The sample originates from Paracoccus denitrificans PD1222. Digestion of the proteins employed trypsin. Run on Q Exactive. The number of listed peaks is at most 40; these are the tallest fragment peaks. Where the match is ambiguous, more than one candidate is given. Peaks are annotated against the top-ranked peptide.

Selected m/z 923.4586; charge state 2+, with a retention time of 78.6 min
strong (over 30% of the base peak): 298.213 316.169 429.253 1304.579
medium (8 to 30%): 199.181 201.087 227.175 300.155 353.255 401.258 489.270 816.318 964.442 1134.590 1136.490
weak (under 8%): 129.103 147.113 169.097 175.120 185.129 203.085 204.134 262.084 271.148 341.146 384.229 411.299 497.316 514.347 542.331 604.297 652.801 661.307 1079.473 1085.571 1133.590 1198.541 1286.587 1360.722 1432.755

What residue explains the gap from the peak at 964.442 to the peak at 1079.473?
With a residue mass of 115.027, aspartate (D) matches the gap of 115.031.

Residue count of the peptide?
The peptide is 19 residues long.

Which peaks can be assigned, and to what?
1304.58 y14, 298.21 b3, 429.25 b4, 316.17 internal LAM, 227.18 b2, 401.26 a4, 201.09 internal AE, 964.44 y10, 489.27 y5, 1136.49 y12, 199.18 a2, 203.09 internal AM, 604.30 y6, 652.80 y14^2, 129.10 y1-H2O, 169.10 internal PA, 185.13 internal LA, 1079.47 y11, 341.15 internal PAGD, 147.11 y1

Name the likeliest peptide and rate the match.
LLAMIPAGDTAMGDAAEAK - 0.99

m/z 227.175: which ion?
That peak, m/z 227.175, is b2: the first 2 residues (LL), charge 1+.

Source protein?
Uncharacterized protein (Pden_4065, A1B9D7), residues 82 to 100.

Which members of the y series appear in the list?
y1, y5, y6, y10, y11, y12 and y14.

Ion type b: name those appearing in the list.
b2, b3 and b4.